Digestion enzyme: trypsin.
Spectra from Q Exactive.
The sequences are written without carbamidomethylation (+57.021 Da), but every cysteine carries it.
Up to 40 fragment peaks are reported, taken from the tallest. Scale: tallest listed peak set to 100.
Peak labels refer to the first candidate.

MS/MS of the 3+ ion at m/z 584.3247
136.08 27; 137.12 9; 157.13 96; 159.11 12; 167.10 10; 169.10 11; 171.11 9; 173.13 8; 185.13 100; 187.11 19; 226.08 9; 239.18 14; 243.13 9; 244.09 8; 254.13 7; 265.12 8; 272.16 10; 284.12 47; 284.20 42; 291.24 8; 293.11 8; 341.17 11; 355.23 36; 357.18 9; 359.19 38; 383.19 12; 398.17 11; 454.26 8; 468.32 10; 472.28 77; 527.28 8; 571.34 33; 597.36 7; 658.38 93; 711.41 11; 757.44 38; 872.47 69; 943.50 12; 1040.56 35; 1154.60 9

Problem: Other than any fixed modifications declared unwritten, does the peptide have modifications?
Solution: Yes - a heavy SILAC label on R17.

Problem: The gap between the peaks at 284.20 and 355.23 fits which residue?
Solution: Subtraction gives 71.03, which matches the residue mass of alanine (A) (71.04).

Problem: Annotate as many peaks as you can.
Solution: y2 (272.16); y3 (359.19); y4 (472.28); y5 (571.34); y6 (658.38); y7 (757.44); y8 (872.47); y9 (943.50); y10 (1040.56); y11 (1154.60); b2 (185.13); b3 (284.20); b4 (355.23); b5 (468.32); b6 (597.36); b7 (711.41); y4-H2O (454.26); a2 (157.13); internal VS-CO (159.11); internal PA (169.10); internal VA (171.11); internal VS (187.11); internal EN-H2O (226.08); internal IE (243.13); internal EN (244.09); internal PAD (284.12); internal IEN (357.18); internal PADV (383.19); internal NPAD (398.17)

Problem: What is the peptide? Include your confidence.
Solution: AIVAIENPADVSVISSR[+10.0083], probability 0.99

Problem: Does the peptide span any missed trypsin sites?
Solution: No missed cleavages.

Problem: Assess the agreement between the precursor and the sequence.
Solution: The calculated m/z equals 584.3240; accordingly, the error equals +1.3 ppm.